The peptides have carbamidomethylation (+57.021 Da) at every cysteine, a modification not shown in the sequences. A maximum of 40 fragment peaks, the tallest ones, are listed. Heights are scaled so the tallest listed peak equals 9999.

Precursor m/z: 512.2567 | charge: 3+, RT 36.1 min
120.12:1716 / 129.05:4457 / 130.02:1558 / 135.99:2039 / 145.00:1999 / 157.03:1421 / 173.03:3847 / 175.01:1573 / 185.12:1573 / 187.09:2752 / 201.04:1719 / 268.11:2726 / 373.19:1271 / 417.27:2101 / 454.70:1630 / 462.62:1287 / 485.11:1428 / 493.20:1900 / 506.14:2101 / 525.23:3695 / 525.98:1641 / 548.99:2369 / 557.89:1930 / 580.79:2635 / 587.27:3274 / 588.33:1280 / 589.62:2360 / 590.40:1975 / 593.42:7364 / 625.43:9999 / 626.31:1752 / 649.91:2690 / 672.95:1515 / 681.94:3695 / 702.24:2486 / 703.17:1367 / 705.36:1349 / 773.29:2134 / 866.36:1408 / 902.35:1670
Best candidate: ATLAEM[Oxidation]EADGLKNR [firm, 99%]
PTMs: oxidation on M6; Formula: C62H107N19O24S; Mass error: +1.7 ppm; Matched intensity: 47%; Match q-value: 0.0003; Protein match: Tropomyosin (A0A913X382); Protein's organism: Exaiptasia diaphana; Order not fixed by the main ion series: A1-T2, G10-N13
Fragment ions: 145.00 (a_2 or y_2^2+); 157.03 (y_1-H2O); 173.03 (b_2); 175.01 (y_1); 268.11 (b_3-H2O); 417.27 (y_3 or b_8^2+); 525.23 (y_9^2+); 587.27 (y_5); 588.33 (y_5 13C); 589.62 (y_10^2+); 625.43 (y_11^2+); 681.94 (y_12^2+); 702.24 (y_6); 703.17 (y_6 13C); 773.29 (y_7); 902.35 (y_8)

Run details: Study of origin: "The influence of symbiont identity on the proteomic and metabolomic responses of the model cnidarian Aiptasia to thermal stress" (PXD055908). Material from Exaiptasia diaphana was analysed. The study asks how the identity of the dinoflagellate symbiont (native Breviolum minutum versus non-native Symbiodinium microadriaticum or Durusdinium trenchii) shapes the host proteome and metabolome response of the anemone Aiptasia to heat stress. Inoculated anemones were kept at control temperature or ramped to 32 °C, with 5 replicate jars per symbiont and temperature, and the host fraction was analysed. Experimental condition: material: host tissue fraction (symbionts removed). Cleavage enzyme: trypsin. Setup: Orbitrap Fusion Lumos, HCD. Fragments were measured at unit resolution, so match them within 0.5 m/z.